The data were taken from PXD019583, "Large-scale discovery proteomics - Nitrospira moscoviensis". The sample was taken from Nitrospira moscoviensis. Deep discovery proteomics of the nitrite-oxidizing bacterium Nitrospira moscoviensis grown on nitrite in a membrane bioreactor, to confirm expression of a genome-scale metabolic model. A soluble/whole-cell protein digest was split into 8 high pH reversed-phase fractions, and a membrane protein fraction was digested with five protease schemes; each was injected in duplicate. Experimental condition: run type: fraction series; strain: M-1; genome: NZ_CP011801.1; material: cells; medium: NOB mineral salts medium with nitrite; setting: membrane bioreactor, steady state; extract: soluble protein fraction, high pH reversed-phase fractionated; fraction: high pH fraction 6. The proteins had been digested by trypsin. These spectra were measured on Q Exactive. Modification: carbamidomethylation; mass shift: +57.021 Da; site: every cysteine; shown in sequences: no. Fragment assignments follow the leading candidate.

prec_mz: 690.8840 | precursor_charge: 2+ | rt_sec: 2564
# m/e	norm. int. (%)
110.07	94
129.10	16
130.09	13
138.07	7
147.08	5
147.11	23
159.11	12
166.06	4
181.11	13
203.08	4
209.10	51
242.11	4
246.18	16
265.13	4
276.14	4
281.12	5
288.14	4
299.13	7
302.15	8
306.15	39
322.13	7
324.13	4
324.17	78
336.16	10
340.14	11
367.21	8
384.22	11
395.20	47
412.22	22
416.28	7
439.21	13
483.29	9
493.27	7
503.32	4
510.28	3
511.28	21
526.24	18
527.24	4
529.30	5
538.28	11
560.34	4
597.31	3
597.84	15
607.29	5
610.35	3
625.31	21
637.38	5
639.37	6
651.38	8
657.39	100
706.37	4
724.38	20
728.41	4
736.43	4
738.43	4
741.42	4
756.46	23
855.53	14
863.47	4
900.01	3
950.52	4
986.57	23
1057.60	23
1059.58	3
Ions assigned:
m/z 147.11: y1
m/z 246.18: y2
m/z 416.28: y4
m/z 503.32: y5
m/z 560.34: y6
m/z 657.39: y7
m/z 756.46: y8
m/z 855.53: y9
m/z 986.57: y10
m/z 1057.60: y11
m/z 597.84: y12^2+
m/z 324.17: b3
m/z 395.20: b4
m/z 526.24: b5
m/z 625.31: b6
m/z 724.38: b7
m/z 129.10: y1-18
m/z 130.09: y1-17
m/z 639.37: y7-18
m/z 306.15: b3-18
m/z 607.29: b6-18
m/z 706.37: b7-18
m/z 159.11: a2
m/z 367.21: a4
m/z 597.31: a6
m/z 181.11: int. HA-28
m/z 203.08: int. AM
m/z 209.10: int. HA
m/z 242.11: int. PGS
m/z 299.13: int. PGSG
m/z 302.15: int. AMV
m/z 340.14: int. HAM
m/z 412.22: int. PGSGL
m/z 439.21: int. VHAM
m/z 511.28: int. PGSGLV
m/z 110.07: H immonium
Proposed peptide: SVHAMVVPGSGLVK
Certainty: 99%
Chemical formula: C61H105N17O17S
Matched intensity: 84%
Source protein: 3-isopropylmalate dehydratase large subunit (leuC, A0A0K2GK01)
Location: 371-384
Observed mass: 1379.753 Da